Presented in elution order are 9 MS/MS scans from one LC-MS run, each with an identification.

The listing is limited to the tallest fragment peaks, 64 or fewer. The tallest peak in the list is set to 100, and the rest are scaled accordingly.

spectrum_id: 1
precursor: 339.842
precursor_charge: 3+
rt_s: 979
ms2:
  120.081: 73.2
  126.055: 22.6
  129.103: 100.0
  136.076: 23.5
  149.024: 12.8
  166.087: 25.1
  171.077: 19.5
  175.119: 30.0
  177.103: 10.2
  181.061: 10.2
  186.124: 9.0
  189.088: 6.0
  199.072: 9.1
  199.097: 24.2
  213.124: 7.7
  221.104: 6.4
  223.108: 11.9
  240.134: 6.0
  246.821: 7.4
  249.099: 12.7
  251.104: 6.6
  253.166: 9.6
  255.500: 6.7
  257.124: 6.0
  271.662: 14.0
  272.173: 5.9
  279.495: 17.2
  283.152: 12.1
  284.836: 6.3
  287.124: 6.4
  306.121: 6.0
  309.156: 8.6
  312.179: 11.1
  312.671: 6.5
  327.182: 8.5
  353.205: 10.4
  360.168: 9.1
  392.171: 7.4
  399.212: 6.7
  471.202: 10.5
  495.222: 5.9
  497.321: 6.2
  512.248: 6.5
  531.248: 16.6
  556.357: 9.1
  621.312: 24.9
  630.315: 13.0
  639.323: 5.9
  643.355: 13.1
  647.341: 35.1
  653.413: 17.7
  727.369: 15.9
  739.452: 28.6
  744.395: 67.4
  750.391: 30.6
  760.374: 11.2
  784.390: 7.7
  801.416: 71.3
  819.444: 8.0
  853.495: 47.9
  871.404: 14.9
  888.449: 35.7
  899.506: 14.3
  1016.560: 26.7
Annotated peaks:
| m/z | ion |
|---|---|
| 166.087 | y1 |
| 223.108 | y2 |
| 360.168 | y3 |
| 760.374 | y7 |
| 471.202 | y4-NH3 |
| 871.404 | y8-H2O |
| 240.134 | b2-H2O |
| 120.081 | imm F |
Possible identities: {"KESGKQHGF": "high, 90%"}
Bonds covered: 4 of 8

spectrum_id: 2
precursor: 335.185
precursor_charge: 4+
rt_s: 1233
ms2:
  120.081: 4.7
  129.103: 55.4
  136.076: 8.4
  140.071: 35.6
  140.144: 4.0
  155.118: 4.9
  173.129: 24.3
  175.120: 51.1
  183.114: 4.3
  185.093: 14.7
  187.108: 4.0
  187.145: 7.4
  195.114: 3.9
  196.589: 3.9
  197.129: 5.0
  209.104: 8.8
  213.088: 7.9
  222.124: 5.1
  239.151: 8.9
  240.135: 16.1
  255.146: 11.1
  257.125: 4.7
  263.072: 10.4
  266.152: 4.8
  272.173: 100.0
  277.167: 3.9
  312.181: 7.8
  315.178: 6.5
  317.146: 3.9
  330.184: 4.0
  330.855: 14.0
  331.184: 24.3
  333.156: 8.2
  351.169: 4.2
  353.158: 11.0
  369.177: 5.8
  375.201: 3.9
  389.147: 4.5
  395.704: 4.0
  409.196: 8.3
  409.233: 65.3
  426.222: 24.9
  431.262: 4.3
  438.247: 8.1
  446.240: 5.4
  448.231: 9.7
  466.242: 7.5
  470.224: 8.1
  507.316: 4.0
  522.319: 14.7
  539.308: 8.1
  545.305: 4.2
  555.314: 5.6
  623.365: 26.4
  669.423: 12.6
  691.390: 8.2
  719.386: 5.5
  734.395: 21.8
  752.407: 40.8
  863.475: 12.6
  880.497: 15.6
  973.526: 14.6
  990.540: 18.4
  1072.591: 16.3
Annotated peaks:
| m/z | ion |
|---|---|
| 175.120 | y1 |
| 272.173 | y2 |
| 409.233 | y3 |
| 522.319 | y4 |
| 623.365 | y5 |
| 752.407 | y6 |
| 880.497 | y7 |
| 255.146 | y2-NH3 |
| 734.395 | y6-H2O |
| 863.475 | y7-NH3 |
| 213.088 | b2-H2O |
Possible identities: {"ETVQKETIHPR": "very high, 99%"}
Bonds covered: 7 of 10

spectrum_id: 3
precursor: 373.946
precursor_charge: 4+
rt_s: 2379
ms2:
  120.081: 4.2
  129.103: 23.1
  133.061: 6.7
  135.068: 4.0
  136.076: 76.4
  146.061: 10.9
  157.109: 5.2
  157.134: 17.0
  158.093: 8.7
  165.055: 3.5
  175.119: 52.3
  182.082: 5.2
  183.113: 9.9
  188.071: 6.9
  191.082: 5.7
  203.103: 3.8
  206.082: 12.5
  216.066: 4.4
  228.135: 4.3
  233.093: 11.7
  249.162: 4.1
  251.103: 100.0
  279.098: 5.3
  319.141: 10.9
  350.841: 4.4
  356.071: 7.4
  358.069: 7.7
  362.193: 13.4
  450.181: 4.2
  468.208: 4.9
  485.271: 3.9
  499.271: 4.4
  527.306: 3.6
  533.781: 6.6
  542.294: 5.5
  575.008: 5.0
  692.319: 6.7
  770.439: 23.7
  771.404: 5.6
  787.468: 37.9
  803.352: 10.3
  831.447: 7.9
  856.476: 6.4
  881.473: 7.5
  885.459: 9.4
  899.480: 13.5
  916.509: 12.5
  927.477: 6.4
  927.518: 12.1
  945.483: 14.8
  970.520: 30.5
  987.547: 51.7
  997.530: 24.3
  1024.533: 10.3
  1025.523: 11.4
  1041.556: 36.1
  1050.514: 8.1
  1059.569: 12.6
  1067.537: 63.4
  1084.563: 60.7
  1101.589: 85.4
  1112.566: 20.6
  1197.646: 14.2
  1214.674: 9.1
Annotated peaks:
| m/z | ion |
|---|---|
| 175.119 | y1 |
| 787.468 | y6 |
| 916.509 | y7 |
| 987.547 | y8 |
| 1101.589 | y9 |
| 1214.674 | y10 |
| 279.098 | b2 |
| 157.109 | y1-H2O |
| 158.093 | y1-NH3 |
| 527.306 | y4-NH3 |
| 770.439 | y6-NH3 |
| 899.480 | y7-NH3 |
| 970.520 | y8-NH3 |
| 485.271 | y8-H2O^2+ |
| 1084.563 | y9-NH3 |
| 542.294 | y9-H2O^2+ |
| 1197.646 | y10-NH3 |
| 251.103 | a2 |
| 228.135 | LN internal |
| 136.076 | imm Y |
Possible identities: {"DYLNAESRVNRR": "very high, 99%"}
Bonds covered: 6 of 11

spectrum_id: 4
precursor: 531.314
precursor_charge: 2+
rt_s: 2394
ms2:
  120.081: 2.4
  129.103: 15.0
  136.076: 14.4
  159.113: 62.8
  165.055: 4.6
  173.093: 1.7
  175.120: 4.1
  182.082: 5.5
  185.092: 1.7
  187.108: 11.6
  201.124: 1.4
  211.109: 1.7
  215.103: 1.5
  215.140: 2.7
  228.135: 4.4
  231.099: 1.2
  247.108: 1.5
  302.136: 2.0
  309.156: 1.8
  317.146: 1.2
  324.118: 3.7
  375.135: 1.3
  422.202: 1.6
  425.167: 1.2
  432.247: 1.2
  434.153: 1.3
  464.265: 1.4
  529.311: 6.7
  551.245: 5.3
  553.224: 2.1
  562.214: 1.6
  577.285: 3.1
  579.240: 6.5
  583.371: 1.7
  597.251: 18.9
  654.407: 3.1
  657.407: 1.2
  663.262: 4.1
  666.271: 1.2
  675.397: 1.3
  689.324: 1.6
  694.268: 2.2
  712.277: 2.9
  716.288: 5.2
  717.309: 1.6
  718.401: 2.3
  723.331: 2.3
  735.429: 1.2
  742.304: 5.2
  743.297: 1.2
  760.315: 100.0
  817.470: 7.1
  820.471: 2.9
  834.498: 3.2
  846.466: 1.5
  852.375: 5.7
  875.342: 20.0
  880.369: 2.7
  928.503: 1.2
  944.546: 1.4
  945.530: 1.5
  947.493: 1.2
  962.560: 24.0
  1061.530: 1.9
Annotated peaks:
| m/z | ion |
|---|---|
| 834.498 | y7 |
| 962.560 | y8 |
| 228.135 | b2 |
| 944.546 | b8 |
| 583.371 | y5-NH3 |
| 654.407 | y6-NH3 |
| 817.470 | y7-NH3 |
| 945.530 | y8-NH3 |
| 211.109 | b2-NH3 |
| 464.265 | b8-NH3^2+ |
| 136.076 | imm Y |
Possible identities: {"VQYAAVRRV": "high, 90%"}
Bonds covered: 3 of 8

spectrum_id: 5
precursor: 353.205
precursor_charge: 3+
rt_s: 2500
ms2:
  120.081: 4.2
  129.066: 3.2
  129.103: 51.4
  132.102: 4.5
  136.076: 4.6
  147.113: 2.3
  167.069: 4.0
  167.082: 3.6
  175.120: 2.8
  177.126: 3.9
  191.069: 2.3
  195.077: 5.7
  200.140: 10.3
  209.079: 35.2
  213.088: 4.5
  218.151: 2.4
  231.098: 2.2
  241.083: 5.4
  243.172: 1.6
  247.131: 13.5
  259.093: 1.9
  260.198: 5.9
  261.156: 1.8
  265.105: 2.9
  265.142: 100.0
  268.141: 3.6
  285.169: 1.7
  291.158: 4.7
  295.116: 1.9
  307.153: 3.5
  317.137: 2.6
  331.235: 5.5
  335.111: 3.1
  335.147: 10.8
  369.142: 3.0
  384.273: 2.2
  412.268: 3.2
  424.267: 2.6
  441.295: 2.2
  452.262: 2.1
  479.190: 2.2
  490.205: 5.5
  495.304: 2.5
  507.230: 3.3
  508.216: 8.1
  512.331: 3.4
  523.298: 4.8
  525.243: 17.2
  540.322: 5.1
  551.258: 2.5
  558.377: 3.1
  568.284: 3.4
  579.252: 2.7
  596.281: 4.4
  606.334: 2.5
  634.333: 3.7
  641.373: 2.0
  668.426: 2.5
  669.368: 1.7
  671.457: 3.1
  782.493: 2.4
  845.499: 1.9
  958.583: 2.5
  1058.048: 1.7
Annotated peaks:
| m/z | ion |
|---|---|
| 132.102 | y1 |
| 260.198 | y2 |
| 331.235 | y3 |
| 671.457 | y6 |
| 259.093 | b2 |
| 243.172 | y2-NH3 |
| 782.493 | y7-NH3 |
| 241.083 | b2-H2O |
| 369.142 | b3-H2O |
| 525.243 | b4-H2O |
| 596.281 | b5-H2O |
| 231.098 | a2 |
Possible identities: {"EEQRAIAKI": "high, 90%"}
Bonds covered: 5 of 8

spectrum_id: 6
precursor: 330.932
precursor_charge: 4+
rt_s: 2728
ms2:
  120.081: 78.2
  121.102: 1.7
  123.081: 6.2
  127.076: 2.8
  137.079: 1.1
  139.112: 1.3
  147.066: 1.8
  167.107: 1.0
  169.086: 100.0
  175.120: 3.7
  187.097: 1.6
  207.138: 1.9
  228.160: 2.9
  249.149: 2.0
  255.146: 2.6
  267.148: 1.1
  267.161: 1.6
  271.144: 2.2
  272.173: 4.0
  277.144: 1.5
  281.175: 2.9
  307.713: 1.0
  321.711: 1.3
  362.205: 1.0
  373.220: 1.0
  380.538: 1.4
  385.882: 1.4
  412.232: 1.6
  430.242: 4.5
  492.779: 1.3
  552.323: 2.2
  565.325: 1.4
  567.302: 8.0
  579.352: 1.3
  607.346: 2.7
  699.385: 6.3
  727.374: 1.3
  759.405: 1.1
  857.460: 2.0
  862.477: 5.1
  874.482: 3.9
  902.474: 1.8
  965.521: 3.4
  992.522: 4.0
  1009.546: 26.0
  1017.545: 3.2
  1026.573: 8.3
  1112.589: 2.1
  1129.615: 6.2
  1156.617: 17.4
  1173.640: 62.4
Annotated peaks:
| m/z | ion |
|---|---|
| 175.120 | y1 |
| 272.173 | y2 |
| 373.220 | y3 |
| 430.242 | y4 |
| 567.302 | y5 |
| 362.205 | y6^2+ |
| 1026.573 | y8 |
| 1173.640 | y9 |
| 255.146 | y2-NH3 |
| 412.232 | y4-H2O |
| 862.477 | y7-NH3 |
| 1009.546 | y8-NH3 |
| 1156.617 | y9-NH3 |
| 267.148 | a2 |
| 607.346 | FFRR internal |
| 120.081 | imm F |
Possible identities: {"FFFRRHGTPR": "very high, 99%"}
Bonds covered: 8 of 9

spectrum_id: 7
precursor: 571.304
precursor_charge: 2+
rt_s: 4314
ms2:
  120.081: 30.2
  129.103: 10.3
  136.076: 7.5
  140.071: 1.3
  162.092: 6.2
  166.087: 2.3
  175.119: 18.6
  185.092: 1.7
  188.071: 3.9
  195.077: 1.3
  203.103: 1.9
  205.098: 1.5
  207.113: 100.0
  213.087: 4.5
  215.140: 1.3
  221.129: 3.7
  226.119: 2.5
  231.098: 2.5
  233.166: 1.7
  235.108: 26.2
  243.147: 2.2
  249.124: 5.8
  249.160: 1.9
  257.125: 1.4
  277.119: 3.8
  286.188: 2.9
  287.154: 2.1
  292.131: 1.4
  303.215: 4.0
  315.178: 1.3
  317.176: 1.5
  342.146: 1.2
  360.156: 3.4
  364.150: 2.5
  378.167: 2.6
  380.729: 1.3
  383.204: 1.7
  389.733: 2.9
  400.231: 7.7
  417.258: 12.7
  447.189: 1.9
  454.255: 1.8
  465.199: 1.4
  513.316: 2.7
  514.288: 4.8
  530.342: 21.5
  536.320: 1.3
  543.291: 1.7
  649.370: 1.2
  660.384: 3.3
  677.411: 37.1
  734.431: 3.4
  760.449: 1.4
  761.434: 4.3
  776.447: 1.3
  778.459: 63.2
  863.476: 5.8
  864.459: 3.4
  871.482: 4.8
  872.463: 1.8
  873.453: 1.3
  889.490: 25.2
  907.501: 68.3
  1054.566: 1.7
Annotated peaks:
| m/z | ion |
|---|---|
| 175.119 | y1 |
| 303.215 | y2 |
| 417.258 | y3 |
| 530.342 | y4 |
| 677.411 | y5 |
| 778.459 | y6 |
| 389.733 | y6^2+ |
| 907.501 | y7 |
| 454.255 | y7^2+ |
| 1054.566 | y8 |
| 235.108 | b2 |
| 364.150 | b3 |
| 465.199 | b4 |
| 286.188 | y2-NH3 |
| 400.231 | y3-NH3 |
| 513.316 | y4-NH3 |
| 660.384 | y5-NH3 |
| 760.449 | y6-H2O |
| 761.434 | y6-NH3 |
| 380.729 | y6-H2O^2+ |
| 889.490 | y7-H2O |
| 447.189 | b4-H2O |
| 207.113 | a2 |
| 203.103 | ET-CO internal |
| 213.087 | ET-H2O internal |
| 221.129 | TF-CO internal |
| 231.098 | ET internal |
| 243.147 | NK internal |
| 249.124 | TF internal |
| 277.119 | FE internal |
| 360.156 | FET-H2O internal |
| 378.167 | FET internal |
| 120.081 | imm F |
Possible identities: {"SFETFINKR": "very high, 99%"}
Bonds covered: 8 of 8

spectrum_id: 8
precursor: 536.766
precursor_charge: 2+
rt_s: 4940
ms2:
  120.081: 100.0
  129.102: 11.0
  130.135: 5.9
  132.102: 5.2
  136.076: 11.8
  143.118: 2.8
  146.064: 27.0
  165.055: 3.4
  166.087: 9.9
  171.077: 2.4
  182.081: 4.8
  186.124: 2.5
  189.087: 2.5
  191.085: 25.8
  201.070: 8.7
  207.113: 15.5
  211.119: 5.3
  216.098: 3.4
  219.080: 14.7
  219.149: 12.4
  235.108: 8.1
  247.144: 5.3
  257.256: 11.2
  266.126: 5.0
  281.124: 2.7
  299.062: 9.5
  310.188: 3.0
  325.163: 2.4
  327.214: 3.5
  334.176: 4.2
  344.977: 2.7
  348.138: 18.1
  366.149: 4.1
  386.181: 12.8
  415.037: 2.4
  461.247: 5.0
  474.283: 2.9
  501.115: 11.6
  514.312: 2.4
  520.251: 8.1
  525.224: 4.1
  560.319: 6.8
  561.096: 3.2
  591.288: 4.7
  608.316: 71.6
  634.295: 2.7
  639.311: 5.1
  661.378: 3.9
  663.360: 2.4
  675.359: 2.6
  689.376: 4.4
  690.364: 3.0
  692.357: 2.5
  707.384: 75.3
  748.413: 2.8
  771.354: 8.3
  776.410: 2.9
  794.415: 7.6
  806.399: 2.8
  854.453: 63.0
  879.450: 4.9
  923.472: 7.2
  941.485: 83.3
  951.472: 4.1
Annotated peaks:
| m/z | ion |
|---|---|
| 166.087 | y1 |
| 608.316 | y5 |
| 707.384 | y6 |
| 854.453 | y7 |
| 941.485 | y8 |
| 219.080 | b2 |
| 366.149 | b3 |
| 692.357 | b6 |
| 806.399 | b7 |
| 520.251 | y4-NH3 |
| 591.288 | y5-NH3 |
| 689.376 | y6-H2O |
| 690.364 | y6-NH3 |
| 923.472 | y8-H2O |
| 201.070 | b2-H2O |
| 348.138 | b3-H2O |
| 191.085 | a2 |
| 207.113 | SF-CO internal |
| 216.098 | NT internal |
| 219.149 | FV-CO internal |
| 235.108 | SF internal |
| 247.144 | FV internal |
| 327.214 | VAR internal |
| 334.176 | SFV internal |
| 474.283 | FVAR internal |
| 120.081 | imm F |
Possible identities: {"MSFVARNTF": "very high, 99%"}
Bonds covered: 7 of 8

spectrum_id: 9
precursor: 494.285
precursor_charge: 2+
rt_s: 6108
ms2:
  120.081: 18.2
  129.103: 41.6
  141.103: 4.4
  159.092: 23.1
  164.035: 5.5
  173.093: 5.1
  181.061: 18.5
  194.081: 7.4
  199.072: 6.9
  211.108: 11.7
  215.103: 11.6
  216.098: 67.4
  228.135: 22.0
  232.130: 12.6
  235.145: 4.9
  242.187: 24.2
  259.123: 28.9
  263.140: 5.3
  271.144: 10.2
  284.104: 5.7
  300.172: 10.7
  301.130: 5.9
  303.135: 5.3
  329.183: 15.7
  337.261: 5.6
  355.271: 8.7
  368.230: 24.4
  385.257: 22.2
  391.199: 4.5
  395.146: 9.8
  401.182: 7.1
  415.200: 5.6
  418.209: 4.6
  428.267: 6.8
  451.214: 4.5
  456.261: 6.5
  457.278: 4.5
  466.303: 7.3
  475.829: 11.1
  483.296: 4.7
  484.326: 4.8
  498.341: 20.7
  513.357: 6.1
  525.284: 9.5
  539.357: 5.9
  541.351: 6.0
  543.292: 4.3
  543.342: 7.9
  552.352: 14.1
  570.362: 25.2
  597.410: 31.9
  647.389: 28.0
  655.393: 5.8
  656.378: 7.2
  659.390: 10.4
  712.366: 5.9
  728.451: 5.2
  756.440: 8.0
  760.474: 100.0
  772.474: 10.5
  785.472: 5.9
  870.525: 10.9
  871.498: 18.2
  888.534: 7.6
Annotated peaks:
| m/z | ion |
|---|---|
| 232.130 | y2 |
| 418.209 | y3 |
| 659.390 | y5 |
| 772.474 | y6 |
| 216.098 | b2 |
| 329.183 | b3 |
| 457.278 | b4 |
| 570.362 | b5 |
| 756.440 | b6 |
| 215.103 | y2-NH3 |
| 401.182 | y3-NH3 |
| 199.072 | b2-NH3 |
| 552.352 | b5-H2O |
| 728.451 | a6 |
| 355.271 | LKL internal |
| 428.267 | KLW internal |
| 541.351 | LKLW internal |
| 159.092 | imm W |
Possible identities: {"SQLKLWNV": "very high, 98%"}
Bonds covered: 5 of 7

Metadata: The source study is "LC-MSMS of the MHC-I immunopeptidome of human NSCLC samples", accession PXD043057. Species of origin: Homo sapiens. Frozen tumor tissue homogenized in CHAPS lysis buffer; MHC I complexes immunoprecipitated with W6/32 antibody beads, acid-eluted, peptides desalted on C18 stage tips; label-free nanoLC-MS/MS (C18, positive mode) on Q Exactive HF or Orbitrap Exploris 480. Sample conditions: material: lung tumor tissue; clinical group: non-small cell lung carcinoma; extract: MHC class I immunoprecipitation (W6/32), eluted peptides. Peptides analyzed as is, no protease digest.